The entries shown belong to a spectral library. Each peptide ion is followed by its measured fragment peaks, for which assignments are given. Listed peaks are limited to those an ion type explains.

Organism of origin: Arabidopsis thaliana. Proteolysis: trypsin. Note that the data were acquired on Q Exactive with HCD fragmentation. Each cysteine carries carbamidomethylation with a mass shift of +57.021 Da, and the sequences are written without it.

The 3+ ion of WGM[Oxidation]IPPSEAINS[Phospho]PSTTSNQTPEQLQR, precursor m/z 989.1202
mass_to_charge=288.119 I=4 id=SEA internal
mass_to_charge=303.178 I=11 id=y2
mass_to_charge=385.711 I=12 id=y6++
mass_to_charge=391.144 I=61 id=b3
mass_to_charge=411.188 I=4 id=PPSE internal
mass_to_charge=416.261 I=10 id=y3
mass_to_charge=431.189 I=4 id=TSNQ internal
mass_to_charge=436.235 I=7 id=y7++
mass_to_charge=476.233 I=22 id=a4
mass_to_charge=482.225 I=6 id=PPSEA internal
mass_to_charge=504.228 I=51 id=b4
mass_to_charge=544.320 I=10 id=y4
mass_to_charge=595.309 I=10 id=PPSEAI internal
mass_to_charge=601.283 I=6 id=b5
mass_to_charge=673.364 I=4 id=y5
mass_to_charge=701.851 I=5 id=y12++
mass_to_charge=770.416 I=100 id=y6
mass_to_charge=785.372 I=9 id=b7
mass_to_charge=793.893 I=14 id=y14++
mass_to_charge=828.409 I=5 id=y15-H3PO4++
mass_to_charge=871.464 I=36 id=y7
mass_to_charge=885.426 I=4 id=y16-H3PO4++
mass_to_charge=914.407 I=12 id=b8
mass_to_charge=934.413 I=4 id=y16++
mass_to_charge=956.467 I=8 id=precursor-H3PO4+++
mass_to_charge=985.445 I=13 id=b9
mass_to_charge=999.528 I=16 id=y8
mass_to_charge=1026.474 I=8 id=y18++
mass_to_charge=1098.533 I=15 id=b10
mass_to_charge=1113.564 I=12 id=y9
mass_to_charge=1182.577 I=26 id=y10-H2O
mass_to_charge=1200.600 I=17 id=y10
mass_to_charge=1212.570 I=10 id=b11
mass_to_charge=1222.569 I=8 id=y22-H2O++
mass_to_charge=1223.056 I=18 id=y22-NH3++
mass_to_charge=1231.566 I=33 id=y22++
mass_to_charge=1281.590 I=11 id=b12-H3PO4
mass_to_charge=1301.645 I=10 id=y11
mass_to_charge=1402.696 I=6 id=y12
mass_to_charge=1586.784 I=4 id=y14
Reliability: 99%

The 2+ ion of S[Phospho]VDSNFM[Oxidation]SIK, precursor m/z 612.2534
mass_to_charge=129.102 I=12 id=y1-H2O
mass_to_charge=130.086 I=8 id=y1-NH3
mass_to_charge=147.113 I=25 id=y1
mass_to_charge=169.097 I=42 id=b2-H3PO4
mass_to_charge=239.079 I=17 id=a2
mass_to_charge=260.197 I=4 id=y2
mass_to_charge=267.075 I=6 id=b2
mass_to_charge=284.124 I=41 id=b3-H3PO4
mass_to_charge=347.229 I=18 id=y3
mass_to_charge=371.156 I=9 id=b4-H3PO4
mass_to_charge=479.221 I=11 id=y8++
mass_to_charge=485.198 I=5 id=b5-H3PO4
mass_to_charge=494.265 I=11 id=y4
mass_to_charge=563.264 I=100 id=precursor-H3PO4++
mass_to_charge=641.332 I=20 id=y5
mass_to_charge=691.378 I=6 id=y6-CH4SO
mass_to_charge=755.376 I=22 id=y6
mass_to_charge=778.410 I=14 id=y7-CH4SO
mass_to_charge=824.403 I=3 id=y7-H2O
mass_to_charge=842.407 I=49 id=y7
mass_to_charge=893.435 I=23 id=y8-CH4SO
mass_to_charge=939.428 I=7 id=y8-H2O
mass_to_charge=957.434 I=90 id=y8
mass_to_charge=1056.503 I=4 id=y9
mass_to_charge=1057.510 I=4 id=y9 M+1
Reliability: 99%

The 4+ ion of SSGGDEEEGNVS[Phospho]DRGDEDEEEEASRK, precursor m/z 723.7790
mass_to_charge=214.082 I=49 id=b3-H2O
mass_to_charge=230.077 I=32 id=GGD internal
mass_to_charge=241.082 I=18 id=EE-H2O internal
mass_to_charge=245.077 I=26 id=DE internal
mass_to_charge=259.092 I=21 id=EE internal
mass_to_charge=289.114 I=15 id=b4
mass_to_charge=359.120 I=18 id=GGDE internal
mass_to_charge=386.131 I=18 id=b5-H2O
mass_to_charge=404.141 I=29 id=b5
mass_to_charge=461.283 I=30 id=y4
mass_to_charge=489.230 I=14 id=y8++
mass_to_charge=590.326 I=37 id=y5
mass_to_charge=680.263 I=25 id=y24++++
mass_to_charge=680.513 I=38 id=y24++++ M+1
mass_to_charge=680.764 I=33 id=y24++++ M+2
mass_to_charge=699.283 I=74 id=precursor-H3PO4++++
mass_to_charge=699.535 I=92 id=precursor-H3PO4++++ M+1
mass_to_charge=701.282 I=56 id=y18+++
mass_to_charge=702.019 I=24 id=y25++++
mass_to_charge=702.273 I=42 id=y25++++ M+1
mass_to_charge=702.522 I=29 id=y25++++ M+2
mass_to_charge=719.274 I=52 id=precursor-H2O++++
mass_to_charge=719.365 I=31 id=y6
mass_to_charge=719.526 I=82 id=precursor-NH3++++
mass_to_charge=719.777 I=54 id=precursor-NH3++++ M+1
mass_to_charge=744.296 I=35 id=y19+++
mass_to_charge=787.310 I=42 id=y20+++
mass_to_charge=830.324 I=34 id=y21+++
mass_to_charge=848.414 I=17 id=y7
mass_to_charge=867.364 I=18 id=y15-H3PO4++
mass_to_charge=868.675 I=45 id=y22+++
mass_to_charge=887.672 I=23 id=y23+++
mass_to_charge=906.681 I=100 id=y24+++
mass_to_charge=916.352 I=13 id=y15++
mass_to_charge=916.901 I=18 id=y16-H3PO4++
mass_to_charge=1002.430 I=56 id=y18-H3PO4++
mass_to_charge=1051.418 I=17 id=y18++
mass_to_charge=1066.954 I=26 id=y19-H3PO4++
mass_to_charge=1131.472 I=18 id=y20-H3PO4++
Reliability: 99%

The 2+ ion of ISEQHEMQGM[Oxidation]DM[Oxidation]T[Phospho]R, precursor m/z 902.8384
mass_to_charge=175.119 I=13 id=y1
mass_to_charge=258.108 I=3 id=EQ internal
mass_to_charge=258.157 I=3 id=y2-H3PO4
mass_to_charge=312.154 I=4 id=b3-H2O
mass_to_charge=405.191 I=5 id=y3-H3PO4
mass_to_charge=503.167 I=4 id=y3
mass_to_charge=567.286 I=5 id=a5
mass_to_charge=595.284 I=15 id=b5
mass_to_charge=625.242 I=4 id=y10-H3PO4++
mass_to_charge=674.228 I=7 id=y10++
mass_to_charge=724.334 I=14 id=b6
mass_to_charge=738.257 I=3 id=y11++
mass_to_charge=753.781 I=3 id=y12-H3PO4++
mass_to_charge=797.305 I=3 id=y13-H3PO4++
mass_to_charge=802.783 I=4 id=y12++
mass_to_charge=822.254 I=7 id=y6
mass_to_charge=846.301 I=4 id=y13++
mass_to_charge=852.325 I=3 id=y7-H3PO4
mass_to_charge=853.849 I=100 id=precursor-H3PO4++
mass_to_charge=855.365 I=7 id=b7
mass_to_charge=870.838 I=66 id=precursor-CH4SO++
mass_to_charge=893.832 I=19 id=precursor-H2O++
mass_to_charge=983.424 I=12 id=b8
mass_to_charge=1017.352 I=6 id=y8-CH4SO
mass_to_charge=1081.349 I=6 id=y8
mass_to_charge=1112.426 I=4 id=y9-H3PO4
mass_to_charge=1210.388 I=4 id=y9
mass_to_charge=1249.481 I=3 id=y10-H3PO4
mass_to_charge=1283.452 I=3 id=y10-CH4SO
mass_to_charge=1284.481 I=3 id=b11-H2O
mass_to_charge=1302.506 I=4 id=b11
mass_to_charge=1347.444 I=5 id=y10
Reliability: 99%